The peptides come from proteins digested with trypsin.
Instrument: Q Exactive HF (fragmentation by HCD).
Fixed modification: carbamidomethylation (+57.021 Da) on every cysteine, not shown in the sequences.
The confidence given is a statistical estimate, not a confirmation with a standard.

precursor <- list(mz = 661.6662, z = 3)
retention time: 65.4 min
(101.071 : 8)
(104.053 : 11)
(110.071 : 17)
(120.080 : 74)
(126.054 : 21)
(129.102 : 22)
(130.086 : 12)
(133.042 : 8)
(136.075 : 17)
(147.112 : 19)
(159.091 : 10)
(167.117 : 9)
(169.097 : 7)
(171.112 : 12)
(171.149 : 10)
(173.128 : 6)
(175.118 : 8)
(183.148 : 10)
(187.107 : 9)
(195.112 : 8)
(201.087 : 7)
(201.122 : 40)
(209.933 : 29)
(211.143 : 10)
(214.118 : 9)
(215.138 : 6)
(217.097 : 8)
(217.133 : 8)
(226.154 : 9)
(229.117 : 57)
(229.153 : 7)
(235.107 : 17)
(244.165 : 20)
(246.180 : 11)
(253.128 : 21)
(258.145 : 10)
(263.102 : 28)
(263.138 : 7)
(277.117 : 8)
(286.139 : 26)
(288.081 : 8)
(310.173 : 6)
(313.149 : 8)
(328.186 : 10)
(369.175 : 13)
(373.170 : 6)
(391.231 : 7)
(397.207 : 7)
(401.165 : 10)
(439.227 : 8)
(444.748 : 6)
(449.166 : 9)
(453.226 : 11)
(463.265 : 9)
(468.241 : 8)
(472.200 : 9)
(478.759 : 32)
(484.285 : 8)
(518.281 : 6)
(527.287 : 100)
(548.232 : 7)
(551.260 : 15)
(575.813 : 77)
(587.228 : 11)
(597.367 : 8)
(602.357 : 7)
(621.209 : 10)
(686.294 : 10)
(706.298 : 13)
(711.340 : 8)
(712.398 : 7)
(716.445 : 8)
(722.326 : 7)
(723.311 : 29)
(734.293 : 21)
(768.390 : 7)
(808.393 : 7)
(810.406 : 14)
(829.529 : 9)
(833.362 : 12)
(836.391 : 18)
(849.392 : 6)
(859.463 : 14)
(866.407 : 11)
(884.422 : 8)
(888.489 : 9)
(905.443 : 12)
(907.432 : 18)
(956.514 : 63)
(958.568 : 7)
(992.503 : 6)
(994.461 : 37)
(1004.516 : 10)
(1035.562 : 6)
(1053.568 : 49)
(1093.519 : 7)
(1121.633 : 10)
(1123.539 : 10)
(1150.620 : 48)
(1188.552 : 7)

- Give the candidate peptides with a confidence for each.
  FDADDGLVPPPFDITHVK, probability 0.99

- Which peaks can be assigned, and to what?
  110.071 (imm(H)), 120.080 (imm(F)), 129.102 (y1-H2O), 130.086 (y1-NH3), 147.112 (y1), 167.117 (internal-PP-CO), 171.112 (internal-GL), 195.112 (internal-PP), 201.122 (internal-DI-CO), 215.138 (internal-IT), 229.117 (internal-DI), 229.153 (y2-NH3), 235.107 (a2), 246.180 (y2), 263.102 (b2), 286.139 (internal-DGL), 288.081 (internal-DDG), 391.231 (internal-VPPP), 401.165 (internal-DDGL), 449.166 (b4), 478.759 (y8²⁺), 484.285 (y4), 518.281 (y9-H2O²⁺), 527.287 (y9²⁺), 575.813 (y10²⁺), 597.367 (y5), 621.209 (b6), 706.298 (a7), 711.340 (internal-PFDITH), 712.398 (y6), 734.293 (b7), 833.362 (b8), 859.463 (y7), 956.514 (y8), 1035.562 (y9-H2O), 1053.568 (y9), 1150.620 (y10)